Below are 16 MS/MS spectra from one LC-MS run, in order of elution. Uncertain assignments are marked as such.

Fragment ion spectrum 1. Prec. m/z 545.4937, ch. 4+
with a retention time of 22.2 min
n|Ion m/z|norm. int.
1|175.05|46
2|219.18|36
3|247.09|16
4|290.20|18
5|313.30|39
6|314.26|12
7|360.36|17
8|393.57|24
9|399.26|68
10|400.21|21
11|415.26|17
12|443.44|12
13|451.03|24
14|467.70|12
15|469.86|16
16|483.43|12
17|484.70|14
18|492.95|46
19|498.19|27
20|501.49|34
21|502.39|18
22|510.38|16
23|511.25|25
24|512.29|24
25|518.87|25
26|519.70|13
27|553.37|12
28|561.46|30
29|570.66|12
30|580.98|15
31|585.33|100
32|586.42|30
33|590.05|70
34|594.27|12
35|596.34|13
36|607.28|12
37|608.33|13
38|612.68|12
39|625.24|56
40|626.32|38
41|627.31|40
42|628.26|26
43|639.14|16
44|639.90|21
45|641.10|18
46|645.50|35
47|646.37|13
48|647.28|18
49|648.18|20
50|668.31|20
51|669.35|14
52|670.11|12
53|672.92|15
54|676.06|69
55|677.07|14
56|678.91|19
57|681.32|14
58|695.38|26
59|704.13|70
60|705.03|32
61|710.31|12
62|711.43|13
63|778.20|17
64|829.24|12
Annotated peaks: y1 (175.05); y3 (399.26); y3 M+1 (400.21); y9^2+ (492.95); y4 (498.19); b4 (511.25); y10^2+ (561.46); y5 (585.33); y5 M+1 (586.42); y11^2+ (590.05); b5-H2O (607.28); b5 (625.24); y12^2+ (647.28); y13^2+ (676.06); y14^2+ (704.13)
Leading candidate: MVLENFGGDGHARGDSVSHR with a potassium ion in place of a proton (+37.956 Da); the site is not settled
Confidence in the match: 90%

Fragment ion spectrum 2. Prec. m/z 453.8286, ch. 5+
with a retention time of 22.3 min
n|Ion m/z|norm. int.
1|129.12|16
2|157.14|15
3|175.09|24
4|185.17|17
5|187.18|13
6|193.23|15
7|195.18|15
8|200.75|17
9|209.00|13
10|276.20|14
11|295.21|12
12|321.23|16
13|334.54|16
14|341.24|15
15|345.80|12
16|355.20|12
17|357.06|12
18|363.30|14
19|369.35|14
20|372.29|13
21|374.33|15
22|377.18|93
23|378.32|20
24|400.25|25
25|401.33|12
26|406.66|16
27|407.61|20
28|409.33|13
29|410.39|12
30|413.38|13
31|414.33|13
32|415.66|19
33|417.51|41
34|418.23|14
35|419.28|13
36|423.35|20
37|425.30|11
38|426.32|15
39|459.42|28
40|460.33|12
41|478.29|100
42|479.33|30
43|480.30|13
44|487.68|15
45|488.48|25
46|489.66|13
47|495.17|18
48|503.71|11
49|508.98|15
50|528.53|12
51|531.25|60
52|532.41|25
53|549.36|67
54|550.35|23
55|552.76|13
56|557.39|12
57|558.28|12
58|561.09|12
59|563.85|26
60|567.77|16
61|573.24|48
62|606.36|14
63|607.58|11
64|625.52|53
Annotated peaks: y1 (175.09); b2 (187.18); y2 (276.20); y3 (377.18); y3 M+1 (378.32); b11^3+ (417.51); y4 (478.29); y4 M+1 (479.33); y10^2+ (508.98); y5 (549.36); y5 M+1 (550.35); b5 (557.39); y11^2+ or b16^3+ (573.24); b11^2+ (625.52)
Leading candidate: GEKELLIGNEKVSSGHATTTR with a calcium ion in place of two protons (+37.947 Da) (unlocalised)
Confidence in the match: 90%

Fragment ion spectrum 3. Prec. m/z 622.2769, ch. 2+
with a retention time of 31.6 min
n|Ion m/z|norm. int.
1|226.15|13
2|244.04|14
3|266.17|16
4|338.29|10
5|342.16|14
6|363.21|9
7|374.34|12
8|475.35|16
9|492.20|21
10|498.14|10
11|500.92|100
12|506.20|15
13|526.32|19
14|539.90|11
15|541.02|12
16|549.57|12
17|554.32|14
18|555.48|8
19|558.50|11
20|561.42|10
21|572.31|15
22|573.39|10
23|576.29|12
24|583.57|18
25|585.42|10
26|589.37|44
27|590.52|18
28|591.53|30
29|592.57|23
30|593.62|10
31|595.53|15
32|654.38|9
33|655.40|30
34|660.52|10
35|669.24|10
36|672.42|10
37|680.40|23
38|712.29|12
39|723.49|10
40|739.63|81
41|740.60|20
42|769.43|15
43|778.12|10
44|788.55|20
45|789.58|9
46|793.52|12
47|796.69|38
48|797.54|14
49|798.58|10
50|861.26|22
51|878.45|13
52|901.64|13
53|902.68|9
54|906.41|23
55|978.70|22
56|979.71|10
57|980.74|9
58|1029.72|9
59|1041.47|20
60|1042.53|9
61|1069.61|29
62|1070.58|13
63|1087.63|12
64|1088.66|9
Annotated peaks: b3 (266.17); y2 (338.29); y3 (475.35); b5 (526.32); y8^2+ (558.50); y4 (589.37); y4 M+1 (590.52); b6 (655.40); b7 (769.43); b8 (906.41); y7 (978.70); y7 M+1 (979.71); b9 (1069.61); b9 M+1 (1070.58)
Leading candidate: AGDFLENHYR with a sodium ion in place of a proton (+21.982 Da) (unlocalised)
Confidence in the match: 90%

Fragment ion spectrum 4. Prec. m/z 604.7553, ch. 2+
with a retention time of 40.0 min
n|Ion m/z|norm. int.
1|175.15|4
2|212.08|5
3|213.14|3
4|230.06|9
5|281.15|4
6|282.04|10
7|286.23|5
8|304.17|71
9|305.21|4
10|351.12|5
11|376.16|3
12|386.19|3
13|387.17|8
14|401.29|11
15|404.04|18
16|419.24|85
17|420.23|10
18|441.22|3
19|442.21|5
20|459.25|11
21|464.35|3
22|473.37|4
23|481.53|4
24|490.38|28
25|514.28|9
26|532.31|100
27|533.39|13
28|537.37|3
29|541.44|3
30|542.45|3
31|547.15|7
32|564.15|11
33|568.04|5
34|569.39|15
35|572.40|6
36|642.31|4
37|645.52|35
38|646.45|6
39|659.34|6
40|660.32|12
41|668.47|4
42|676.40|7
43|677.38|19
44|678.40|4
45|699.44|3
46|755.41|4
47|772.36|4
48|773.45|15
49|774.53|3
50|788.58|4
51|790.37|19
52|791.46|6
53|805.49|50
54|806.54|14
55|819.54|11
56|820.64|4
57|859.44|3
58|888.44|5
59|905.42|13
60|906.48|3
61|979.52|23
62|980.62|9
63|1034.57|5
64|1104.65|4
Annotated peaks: y1 (175.15); b2-H2O (212.08); b2 (230.06); y2-H2O (286.23); y2 (304.17); a3 (376.16); b3-H2O (386.19); b3-NH3 (387.17); y3-H2O (401.29); b3 (404.04); y3 (419.24); y3 M+1 (420.23); y7^2+ (490.38); y4-H2O (514.28); y4 (532.31); y4 M+1 (533.39); b4-NH3 (547.15); b4 (564.15); y5 (645.52); y5 M+1 (646.45); b5-H2O (659.34); b5-NH3 (660.32); b5 (677.38); b5 M+1 (678.40); b6-H2O (772.36); b6 (790.37); b6 M+1 (791.46); y6 (805.49); y6 M+1 (806.54); b7-NH3 (888.44); b7 (905.42); b7 M+1 (906.48); y7 (979.52); y7 M+1 (980.62); b8 (1034.57)
Leading candidate: DNC[Propionamide]C[Carbamidomethyl]ILDER
Confidence in the match: 90%
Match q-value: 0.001
Protein: Fibrinogen gamma chain (FGG, A0AC11BYL8)
Residues whose order the peaks leave open: D1-N2

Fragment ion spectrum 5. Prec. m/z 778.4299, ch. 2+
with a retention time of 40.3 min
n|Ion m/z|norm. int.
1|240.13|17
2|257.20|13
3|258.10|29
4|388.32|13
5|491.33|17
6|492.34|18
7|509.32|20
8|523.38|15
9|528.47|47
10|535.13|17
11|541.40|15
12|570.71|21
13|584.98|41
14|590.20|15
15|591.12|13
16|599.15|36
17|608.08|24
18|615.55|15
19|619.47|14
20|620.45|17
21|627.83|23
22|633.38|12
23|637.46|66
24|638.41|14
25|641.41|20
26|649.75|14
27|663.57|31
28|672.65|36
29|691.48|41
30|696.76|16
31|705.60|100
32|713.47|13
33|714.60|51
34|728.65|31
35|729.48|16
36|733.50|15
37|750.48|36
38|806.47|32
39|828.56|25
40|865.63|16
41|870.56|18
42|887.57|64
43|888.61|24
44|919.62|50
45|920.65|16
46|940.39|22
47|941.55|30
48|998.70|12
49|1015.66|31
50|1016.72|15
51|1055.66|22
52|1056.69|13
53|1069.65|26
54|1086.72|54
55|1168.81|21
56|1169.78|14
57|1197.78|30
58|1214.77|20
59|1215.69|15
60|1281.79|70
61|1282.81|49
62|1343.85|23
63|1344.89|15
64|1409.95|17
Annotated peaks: -
Leading candidate: unidentified

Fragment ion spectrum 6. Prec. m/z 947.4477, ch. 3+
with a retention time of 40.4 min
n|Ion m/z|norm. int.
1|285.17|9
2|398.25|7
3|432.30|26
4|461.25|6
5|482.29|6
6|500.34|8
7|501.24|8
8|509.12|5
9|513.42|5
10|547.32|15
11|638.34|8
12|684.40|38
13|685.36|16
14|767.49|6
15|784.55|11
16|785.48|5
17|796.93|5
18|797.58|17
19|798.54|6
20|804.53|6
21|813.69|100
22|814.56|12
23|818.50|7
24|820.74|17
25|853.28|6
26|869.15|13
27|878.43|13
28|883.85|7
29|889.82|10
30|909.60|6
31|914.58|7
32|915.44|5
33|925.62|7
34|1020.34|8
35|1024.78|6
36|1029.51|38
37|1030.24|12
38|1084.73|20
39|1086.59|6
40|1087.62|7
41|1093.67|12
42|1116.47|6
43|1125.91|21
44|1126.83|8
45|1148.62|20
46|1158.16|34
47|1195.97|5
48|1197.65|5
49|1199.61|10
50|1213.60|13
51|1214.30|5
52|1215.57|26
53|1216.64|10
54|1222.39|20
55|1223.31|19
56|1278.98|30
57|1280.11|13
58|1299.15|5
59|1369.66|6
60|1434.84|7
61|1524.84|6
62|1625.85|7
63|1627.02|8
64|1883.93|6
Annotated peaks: b3 (285.17); b4 (398.25); y4 (432.30); y5 (547.32); b6-H2O (638.34); y6 (684.40); y6 M+1 (685.36); b7-NH3 (767.49); b7 (784.55); b7 M+1 (785.48); y7 (797.58); y7 M+1 (798.54); y14-H2O^2+ (804.53); y14^2+ (813.69); y15-H2O^2+ (869.15); y15^2+ (878.43); y23^3+ (914.58); y8 (925.62); y9 (1024.78); b9 (1086.59); y19-H2O^2+ (1148.62); b10-H2O (1197.65); b10 (1215.57); b10 M+1 (1216.64); y20^2+ (1222.39); y21^2+ (1278.98); y14 (1625.85); y14 M+1 (1627.02)
Leading candidate: VGQLEEQC[Propionamide]QEPC[Carbamidomethyl]QDTVKIHDVTGR
Confidence in the match: 70%

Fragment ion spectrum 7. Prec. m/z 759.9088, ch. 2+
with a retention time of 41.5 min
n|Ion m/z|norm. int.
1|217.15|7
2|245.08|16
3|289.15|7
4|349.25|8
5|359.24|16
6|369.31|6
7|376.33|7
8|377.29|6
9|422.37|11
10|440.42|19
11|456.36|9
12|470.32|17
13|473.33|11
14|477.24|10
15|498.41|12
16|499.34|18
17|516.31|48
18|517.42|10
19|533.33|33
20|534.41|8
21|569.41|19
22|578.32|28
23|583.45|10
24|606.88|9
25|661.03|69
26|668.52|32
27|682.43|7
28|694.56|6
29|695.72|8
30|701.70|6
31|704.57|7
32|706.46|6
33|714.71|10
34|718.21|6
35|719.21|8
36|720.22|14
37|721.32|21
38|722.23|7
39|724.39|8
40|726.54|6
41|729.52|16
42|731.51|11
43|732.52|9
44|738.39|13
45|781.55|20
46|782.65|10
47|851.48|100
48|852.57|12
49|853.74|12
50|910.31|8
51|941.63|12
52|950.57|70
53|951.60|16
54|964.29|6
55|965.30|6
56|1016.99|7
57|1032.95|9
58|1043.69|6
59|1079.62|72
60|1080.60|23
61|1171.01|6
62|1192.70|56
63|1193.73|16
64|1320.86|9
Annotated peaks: y2 (349.25); b4-H2O (422.37); b4 (440.42); y3 (477.24); b5 (569.41); y4 (578.32); y10^2+ (661.03); b6 (668.52); y5-NH3 (721.32); y5-NH3 M+1 (722.23); y5 (738.39); b7 (781.55); b7 M+1 (782.65); y6 (851.48); y6 M+1 (852.57); b8 (941.63); y7 (950.57); y7 M+1 (951.60); y8 (1079.62); y8 M+1 (1080.60); y9 (1192.70); y9 M+1 (1193.73); y10 (1320.86)
Leading candidate: VVKLEVLC[Carbamidomethyl]TQC[Propionamide]R
Confidence in the match: 75%

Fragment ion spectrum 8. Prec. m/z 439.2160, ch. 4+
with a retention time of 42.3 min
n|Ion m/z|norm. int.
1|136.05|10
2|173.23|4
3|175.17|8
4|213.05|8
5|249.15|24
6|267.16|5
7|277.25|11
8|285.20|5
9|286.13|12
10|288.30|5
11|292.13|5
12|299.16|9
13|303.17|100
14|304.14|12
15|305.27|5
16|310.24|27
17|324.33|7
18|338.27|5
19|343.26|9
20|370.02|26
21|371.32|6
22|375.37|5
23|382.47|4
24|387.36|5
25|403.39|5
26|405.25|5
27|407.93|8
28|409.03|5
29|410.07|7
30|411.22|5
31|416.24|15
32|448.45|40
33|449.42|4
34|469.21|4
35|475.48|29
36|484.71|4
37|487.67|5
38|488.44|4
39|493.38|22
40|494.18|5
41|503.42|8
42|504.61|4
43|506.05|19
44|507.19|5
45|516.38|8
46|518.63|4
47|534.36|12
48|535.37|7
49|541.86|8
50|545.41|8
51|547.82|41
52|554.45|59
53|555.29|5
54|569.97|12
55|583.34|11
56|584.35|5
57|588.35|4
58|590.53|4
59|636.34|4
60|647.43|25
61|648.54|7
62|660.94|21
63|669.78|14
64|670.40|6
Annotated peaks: immonium Y (136.05); y1 (175.17); a2 (249.15); b2 (277.25); y2-NH3 (286.13); y2 (303.17); b3 (405.25); y3 (416.24); y7^2+ (448.45); y4 (503.42); y8^2+ (506.05); b4 (534.36); y13^3+ (547.82); y9^2+ (554.45); b5 (647.43); b5 M+1 (648.54); b11-H2O^2+ (660.94); b11^2+ (669.78); y5 (670.40)
Leading candidate: LYKELPDPQESIQR with a calcium ion in place of two protons (+37.947 Da) (unlocalised)
Confidence in the match: 90%

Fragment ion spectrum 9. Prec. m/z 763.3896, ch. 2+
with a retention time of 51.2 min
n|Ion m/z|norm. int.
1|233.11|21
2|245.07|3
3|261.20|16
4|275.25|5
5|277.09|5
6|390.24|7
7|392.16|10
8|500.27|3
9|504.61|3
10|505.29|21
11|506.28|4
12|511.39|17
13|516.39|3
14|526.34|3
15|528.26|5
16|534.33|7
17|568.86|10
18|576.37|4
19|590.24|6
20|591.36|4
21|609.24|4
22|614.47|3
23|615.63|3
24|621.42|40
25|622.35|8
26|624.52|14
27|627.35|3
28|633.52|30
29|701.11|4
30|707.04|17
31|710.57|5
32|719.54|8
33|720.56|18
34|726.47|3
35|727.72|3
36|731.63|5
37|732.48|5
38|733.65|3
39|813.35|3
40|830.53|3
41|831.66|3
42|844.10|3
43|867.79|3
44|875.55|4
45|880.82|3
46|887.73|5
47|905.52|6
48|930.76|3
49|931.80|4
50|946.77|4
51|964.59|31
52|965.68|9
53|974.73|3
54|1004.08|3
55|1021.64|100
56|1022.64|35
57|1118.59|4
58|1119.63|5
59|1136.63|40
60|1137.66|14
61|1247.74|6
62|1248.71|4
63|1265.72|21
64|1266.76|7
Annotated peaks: a2 (233.11); b2 (261.20); y2 (275.25); b3 (390.24); b4 (505.29); b4 M+1 (506.28); y9^2+ (511.39); y4-H2O (516.39); y10^2+ (568.86); y5 (621.42); y5 M+1 (622.35); y11-H2O^2+ (624.52); y11^2+ (633.52); y12^2+ (707.04); y6 (720.56); b8 (905.52); y8 (964.59); y8 M+1 (965.68); y9 (1021.64); y9 M+1 (1022.64); y10-H2O (1118.59); y10-NH3 (1119.63); y10 (1136.63); y10 M+1 (1137.66); y11-H2O (1247.74); y11 (1265.72); y11 M+1 (1266.76)
Leading candidate: IFEN[Deamidated]GPFVSC[Carbamidomethyl]VKK
Confidence in the match: 99%
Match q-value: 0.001
Residues whose order the peaks leave open: P6-F7, S9-V11

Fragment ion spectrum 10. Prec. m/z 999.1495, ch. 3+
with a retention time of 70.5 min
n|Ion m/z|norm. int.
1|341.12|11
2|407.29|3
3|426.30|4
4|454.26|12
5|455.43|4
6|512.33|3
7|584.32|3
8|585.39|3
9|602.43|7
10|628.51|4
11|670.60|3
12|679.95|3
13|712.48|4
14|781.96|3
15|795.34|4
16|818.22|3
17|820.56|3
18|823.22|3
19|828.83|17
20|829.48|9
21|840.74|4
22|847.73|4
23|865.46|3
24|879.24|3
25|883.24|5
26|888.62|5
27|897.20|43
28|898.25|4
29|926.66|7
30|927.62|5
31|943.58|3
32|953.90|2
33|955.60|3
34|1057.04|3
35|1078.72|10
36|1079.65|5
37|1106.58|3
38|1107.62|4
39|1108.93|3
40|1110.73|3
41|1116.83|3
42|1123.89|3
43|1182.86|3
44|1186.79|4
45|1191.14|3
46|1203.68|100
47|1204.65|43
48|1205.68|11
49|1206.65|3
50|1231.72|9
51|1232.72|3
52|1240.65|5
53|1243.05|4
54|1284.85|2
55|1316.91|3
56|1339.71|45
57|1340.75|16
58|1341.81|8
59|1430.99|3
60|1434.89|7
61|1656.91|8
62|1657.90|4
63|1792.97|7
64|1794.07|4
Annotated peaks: b4 (512.33); b10^2+ (585.39); y11^2+ (602.43); b12^2+ (670.60); b6 (712.48); y7 (795.34); y15^2+ or y23^3+ (828.83); b16^2+ (897.20); y10 (1106.58); y11 (1203.68); y11 M+1 (1204.65); b11 (1240.65); y12 (1316.91); b12 (1339.71); b12 M+1 (1340.75); y15 (1656.91); y15 M+1 (1657.90); b16 (1792.97); b16 M+1 (1794.07)
Leading candidate: SHC[Propionamide]IAEVDKDAVPENLPPLTADFAEDK
Confidence in the match: 35%

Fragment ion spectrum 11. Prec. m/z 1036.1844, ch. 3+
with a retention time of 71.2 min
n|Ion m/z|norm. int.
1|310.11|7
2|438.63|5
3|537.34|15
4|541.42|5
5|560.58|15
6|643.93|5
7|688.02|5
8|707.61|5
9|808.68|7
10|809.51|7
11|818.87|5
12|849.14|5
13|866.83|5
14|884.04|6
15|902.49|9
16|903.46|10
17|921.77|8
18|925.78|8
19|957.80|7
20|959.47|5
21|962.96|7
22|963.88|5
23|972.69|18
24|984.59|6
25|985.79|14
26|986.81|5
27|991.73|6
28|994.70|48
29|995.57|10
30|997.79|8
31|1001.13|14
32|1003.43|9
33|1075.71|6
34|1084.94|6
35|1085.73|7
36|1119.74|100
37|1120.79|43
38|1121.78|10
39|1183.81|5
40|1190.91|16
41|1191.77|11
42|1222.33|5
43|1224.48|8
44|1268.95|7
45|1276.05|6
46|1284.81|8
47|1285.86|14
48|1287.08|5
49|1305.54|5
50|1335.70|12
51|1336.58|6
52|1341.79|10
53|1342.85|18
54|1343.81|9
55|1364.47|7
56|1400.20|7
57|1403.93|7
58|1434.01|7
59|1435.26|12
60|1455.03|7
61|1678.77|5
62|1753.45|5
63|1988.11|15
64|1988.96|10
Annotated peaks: b5 (438.63); y5-H2O (541.42); y11^2+ (560.58); b18^2+ (902.49); y9 (925.78); y19-H2O^2+ (972.69); b20-H2O^2+ (985.79); b20^2+ (994.70); y11 (1119.74); y11 M+1 (1120.79); y23-H2O^2+ (1183.81); y12 (1190.91); y12 M+1 (1191.77); b25^2+ (1224.48); y25-H2O^2+ (1276.05); y25^2+ (1284.81); y13-H2O (1285.86); b20 (1988.11); b20 M+1 (1988.96)
Leading candidate: THAAGTPSEPSATVTVEELAPPPAPTLTVAR and a calcium ion in place of two protons (+37.947 Da), position not fixed by the fragments
Confidence in the match: 40%

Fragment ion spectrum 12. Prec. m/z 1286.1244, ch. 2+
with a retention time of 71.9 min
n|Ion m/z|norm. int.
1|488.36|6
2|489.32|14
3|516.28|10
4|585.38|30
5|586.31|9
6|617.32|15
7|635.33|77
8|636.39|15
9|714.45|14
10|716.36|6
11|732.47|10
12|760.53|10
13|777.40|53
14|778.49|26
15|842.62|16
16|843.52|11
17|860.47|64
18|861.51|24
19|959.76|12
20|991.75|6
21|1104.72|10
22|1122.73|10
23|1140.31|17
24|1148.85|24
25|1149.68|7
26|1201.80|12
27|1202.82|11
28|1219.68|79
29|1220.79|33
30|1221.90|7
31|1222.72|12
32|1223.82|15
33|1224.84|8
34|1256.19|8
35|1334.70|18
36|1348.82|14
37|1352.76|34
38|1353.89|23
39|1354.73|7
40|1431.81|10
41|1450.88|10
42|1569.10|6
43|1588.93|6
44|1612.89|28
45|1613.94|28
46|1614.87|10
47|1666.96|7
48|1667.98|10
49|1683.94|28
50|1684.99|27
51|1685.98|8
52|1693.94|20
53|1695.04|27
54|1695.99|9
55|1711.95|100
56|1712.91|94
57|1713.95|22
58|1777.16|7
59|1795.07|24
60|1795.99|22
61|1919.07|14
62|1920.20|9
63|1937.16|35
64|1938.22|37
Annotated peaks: y5-H2O (617.32); y5 (635.33); y5 M+1 (636.39); b12-H2O^2+ (716.36); b6-NH3 (760.53); b6 (777.40); b6 M+1 (778.49); y7-H2O (842.62); y7-H2O M+1 (843.52); y7 (860.47); y7 M+1 (861.51); y8 (959.76); b8 (991.75); b9 (1104.72); y9 (1122.73); b19^2+ (1148.85); b10 (1219.68); b10 M+1 (1220.79); y10 (1223.82); y10 M+1 (1224.84); y11-H2O (1334.70); b11 (1348.82); y11 (1352.76); y11 M+1 (1353.89); b12-H2O (1431.81); b13 (1612.89); b13 M+1 (1613.94); a14 (1683.94); b14-H2O (1693.94); b14 (1711.95); b14 M+1 (1712.91); y15-H2O (1777.16); y15 (1795.07); y15 M+1 (1795.99); b16-H2O (1919.07); b16-H2O M+1 (1920.20); b16 (1937.16); b16 M+1 (1938.22)
Leading candidate: R[Methyl]PC[Carbamidomethyl]FSDLTLDETYVPKPFDEK
Confidence in the match: 45%
Lower-ranked matches: RPC[Carbamidomethyl]FSD[Methyl]LTLDETYVPKPFDEK 40%

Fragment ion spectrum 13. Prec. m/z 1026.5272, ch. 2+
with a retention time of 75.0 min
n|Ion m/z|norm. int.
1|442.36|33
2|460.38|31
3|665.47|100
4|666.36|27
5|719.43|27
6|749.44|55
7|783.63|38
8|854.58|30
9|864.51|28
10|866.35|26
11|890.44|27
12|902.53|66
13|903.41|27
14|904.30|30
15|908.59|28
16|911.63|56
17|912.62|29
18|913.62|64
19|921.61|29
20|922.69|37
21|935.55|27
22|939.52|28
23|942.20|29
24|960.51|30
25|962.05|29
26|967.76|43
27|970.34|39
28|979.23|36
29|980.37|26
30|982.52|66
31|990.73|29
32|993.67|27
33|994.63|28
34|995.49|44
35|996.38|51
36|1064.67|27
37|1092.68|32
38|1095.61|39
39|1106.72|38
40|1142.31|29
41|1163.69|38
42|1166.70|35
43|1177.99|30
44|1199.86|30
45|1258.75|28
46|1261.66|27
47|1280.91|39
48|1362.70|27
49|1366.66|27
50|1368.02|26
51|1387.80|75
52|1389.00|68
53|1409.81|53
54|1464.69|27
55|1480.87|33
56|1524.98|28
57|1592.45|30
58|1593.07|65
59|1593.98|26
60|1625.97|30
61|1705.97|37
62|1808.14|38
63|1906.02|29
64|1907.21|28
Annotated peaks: y4 (460.38); b6 (665.47); b6 M+1 (666.36); b8-H2O (890.44); b8 (908.59); y17^2+ (913.62); y9 (960.51); y18^2+ (970.34); a10 (1064.67); b10 (1092.68); b11 (1163.69); y12 (1258.75); y13 (1387.80); y13 M+1 (1389.00); y14 (1524.98); y15 (1625.97); b16 (1705.97); b18 (1906.02); b18 M+1 (1907.21)
Leading candidate: LISLTDENALAGNEELTVK with a sodium ion in place of a proton (+21.982 Da) (unlocalised)
Confidence in the match: 90%

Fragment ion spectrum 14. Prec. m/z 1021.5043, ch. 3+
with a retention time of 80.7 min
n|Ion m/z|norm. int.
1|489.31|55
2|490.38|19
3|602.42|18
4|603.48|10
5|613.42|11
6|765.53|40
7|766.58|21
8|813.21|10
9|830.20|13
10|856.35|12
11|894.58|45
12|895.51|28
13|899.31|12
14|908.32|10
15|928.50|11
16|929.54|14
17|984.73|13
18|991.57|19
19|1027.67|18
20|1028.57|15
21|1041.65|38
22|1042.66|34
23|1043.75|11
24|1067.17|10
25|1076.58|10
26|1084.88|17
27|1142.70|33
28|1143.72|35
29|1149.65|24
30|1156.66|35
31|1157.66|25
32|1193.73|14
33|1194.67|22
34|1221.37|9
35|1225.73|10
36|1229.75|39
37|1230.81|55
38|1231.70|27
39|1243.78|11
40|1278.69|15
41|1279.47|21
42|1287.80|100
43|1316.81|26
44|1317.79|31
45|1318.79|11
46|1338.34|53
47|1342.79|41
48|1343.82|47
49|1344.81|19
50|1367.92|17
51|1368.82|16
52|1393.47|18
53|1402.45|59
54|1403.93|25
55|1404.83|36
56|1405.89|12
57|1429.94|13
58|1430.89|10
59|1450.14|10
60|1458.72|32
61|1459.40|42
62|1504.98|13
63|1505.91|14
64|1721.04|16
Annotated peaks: y4 (489.31); y4 M+1 (490.38); y5 (602.42); y6 (765.53); y6 M+1 (766.58); y7 (894.58); y7 M+1 (895.51); b8 (929.54); y8 (1041.65); y9 (1142.70); b21^2+ (1149.65); y10 (1229.75); b23-H2O^2+ (1278.69); b23^2+ (1287.80); y11 (1316.81); b24^2+ (1338.34); b12 (1343.82); b12 M+1 (1344.81); b25-H2O^2+ (1393.47); b25^2+ (1402.45); y12 (1403.93); y25-H2O^2+ (1429.94); b26^2+ (1458.72); y13 (1504.98); y13 M+1 (1505.91)
Leading candidate: SVEDLRNN[Deamidated]VESVSQTSSSTFEYITQLK
Confidence in the match: 30%
Lower-ranked matches: SVEDLRN[Deamidated]NVESVSQTSSSTFEYITQLK 25%; SVEDLRNNVESVSQTSSSTFEYITQLK selected as M+1 15%; SVEDLRNNVESVSQ[Deamidated]TSSSTFEYITQLK 10%

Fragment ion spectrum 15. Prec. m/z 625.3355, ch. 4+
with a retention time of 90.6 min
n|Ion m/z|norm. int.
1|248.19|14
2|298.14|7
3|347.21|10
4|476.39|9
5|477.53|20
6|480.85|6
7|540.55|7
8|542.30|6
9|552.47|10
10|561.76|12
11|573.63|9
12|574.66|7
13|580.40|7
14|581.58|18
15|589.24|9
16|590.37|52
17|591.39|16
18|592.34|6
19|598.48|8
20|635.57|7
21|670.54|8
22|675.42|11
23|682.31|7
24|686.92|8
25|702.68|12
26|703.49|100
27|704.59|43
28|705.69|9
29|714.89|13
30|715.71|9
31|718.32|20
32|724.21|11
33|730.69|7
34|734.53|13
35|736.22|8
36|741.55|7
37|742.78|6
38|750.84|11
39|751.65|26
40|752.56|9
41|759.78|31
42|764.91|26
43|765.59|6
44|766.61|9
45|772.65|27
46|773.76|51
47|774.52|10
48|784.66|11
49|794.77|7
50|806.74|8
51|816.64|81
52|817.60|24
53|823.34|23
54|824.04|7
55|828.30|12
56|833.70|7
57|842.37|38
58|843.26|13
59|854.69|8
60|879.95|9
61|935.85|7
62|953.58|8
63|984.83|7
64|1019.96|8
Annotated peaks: y2 (248.19); b3 (298.14); y3 (347.21); y4 (476.39); y8^2+ (477.53); b11^2+ (581.58); y5 (590.37); y5 M+1 (591.39); y6 (703.49); y6 M+1 (704.59); b14-H2O^2+ (714.89); b14^2+ (724.21); b7 (741.55); b15^2+ (773.76); y14^2+ (794.77); y7 (816.64); y7 M+1 (817.60); y15^2+ (823.34); b16^2+ (842.37); b8 (854.69); y16^2+ (879.95); y8 (953.58)
Leading candidate: ALLDSLQLGPDALTVHLLNEVTK and a calcium ion in place of two protons (+37.947 Da), position not fixed by the fragments
Confidence in the match: 90%

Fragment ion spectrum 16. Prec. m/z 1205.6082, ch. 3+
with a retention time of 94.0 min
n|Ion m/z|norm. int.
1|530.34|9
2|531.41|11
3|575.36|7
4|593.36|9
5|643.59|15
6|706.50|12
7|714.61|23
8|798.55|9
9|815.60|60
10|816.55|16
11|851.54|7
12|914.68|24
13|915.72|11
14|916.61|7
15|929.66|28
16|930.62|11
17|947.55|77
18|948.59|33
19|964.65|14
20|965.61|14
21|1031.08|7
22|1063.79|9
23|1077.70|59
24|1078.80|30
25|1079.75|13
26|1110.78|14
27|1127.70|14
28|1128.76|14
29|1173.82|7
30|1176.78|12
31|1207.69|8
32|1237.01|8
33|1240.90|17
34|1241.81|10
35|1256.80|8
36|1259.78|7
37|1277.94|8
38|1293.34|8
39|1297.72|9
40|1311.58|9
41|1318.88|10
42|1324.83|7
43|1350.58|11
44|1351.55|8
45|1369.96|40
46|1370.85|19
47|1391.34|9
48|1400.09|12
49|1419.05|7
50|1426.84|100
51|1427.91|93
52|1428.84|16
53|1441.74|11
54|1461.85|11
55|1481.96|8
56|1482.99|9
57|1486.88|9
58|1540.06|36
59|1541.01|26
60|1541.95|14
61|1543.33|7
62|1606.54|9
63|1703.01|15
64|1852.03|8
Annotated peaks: y4 (530.34); b6-H2O (575.36); b6 (593.36); y5 (643.59); b7 (706.50); y6 (714.61); y7-NH3 (798.55); y7 (815.60); y8 (914.68); y8 M+1 (915.72); b9-H2O (929.66); b9 (947.55); b9 M+1 (948.59); y9 (1077.70); y9 M+1 (1078.80); b12 (1259.78); y22-H2O^2+ (1324.83); b23^2+ (1350.58); y11 (1369.96); y11 M+1 (1370.85); b24^2+ (1400.09); y12 (1426.84); y12 M+1 (1427.91); y13 (1540.06); y13 M+1 (1541.01); b28^2+ (1606.54); y14 (1703.01)
Leading candidate: DSADGFLKIPSKM[Oxidation]DFELYLGYEYVTALQNLR selected as M+2
Confidence in the match: 98%
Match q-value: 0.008
Residues whose order the peaks leave open: D1-F6, K8-I9, P10-K12, M13-L17, Y21-E22, N29-R31

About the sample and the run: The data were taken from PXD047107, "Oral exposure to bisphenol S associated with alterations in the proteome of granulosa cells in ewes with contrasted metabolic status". Sample source (organism): Ovis aries. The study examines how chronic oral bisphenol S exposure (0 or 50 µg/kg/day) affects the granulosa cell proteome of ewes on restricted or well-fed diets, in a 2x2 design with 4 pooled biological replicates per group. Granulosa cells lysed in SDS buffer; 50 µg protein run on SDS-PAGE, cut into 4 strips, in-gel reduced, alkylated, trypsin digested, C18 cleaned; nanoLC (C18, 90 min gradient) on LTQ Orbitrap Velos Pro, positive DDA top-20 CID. The digest was prepared with trypsin. Measured on LTQ Orbitrap Velos. MS2 resolution: low (0.5 m/z tolerance).